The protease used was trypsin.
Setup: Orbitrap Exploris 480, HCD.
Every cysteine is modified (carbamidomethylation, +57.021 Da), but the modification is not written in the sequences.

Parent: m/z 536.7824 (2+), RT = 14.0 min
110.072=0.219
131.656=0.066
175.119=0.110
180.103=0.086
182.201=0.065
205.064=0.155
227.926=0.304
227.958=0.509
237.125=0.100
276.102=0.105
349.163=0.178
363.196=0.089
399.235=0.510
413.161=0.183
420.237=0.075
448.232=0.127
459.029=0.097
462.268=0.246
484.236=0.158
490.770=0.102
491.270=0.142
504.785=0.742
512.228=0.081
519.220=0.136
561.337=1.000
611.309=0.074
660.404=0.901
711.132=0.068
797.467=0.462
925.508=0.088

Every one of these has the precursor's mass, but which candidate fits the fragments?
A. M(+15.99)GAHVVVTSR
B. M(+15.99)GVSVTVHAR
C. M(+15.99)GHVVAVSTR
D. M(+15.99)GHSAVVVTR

Result: A, M(+15.99)GAHVVVTSR. A count of matched b and y ions gives 11 for A, 3 for B, 5 for C and 3 for D.

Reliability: near certain, 99%
Matched peaks: {"110.07": "H immonium", "175.12": "y1", "205.06": "b2", "276.10": "b3", "349.16": "b4-64", "363.20": "y3", "399.24": "y7^2", "413.16": "b4", "448.23": "b5-64", "462.27": "y4", "484.24": "a5", "504.79": "p-64^2", "512.23": "b5", "561.34": "y5", "660.40": "y6", "797.47": "y7"}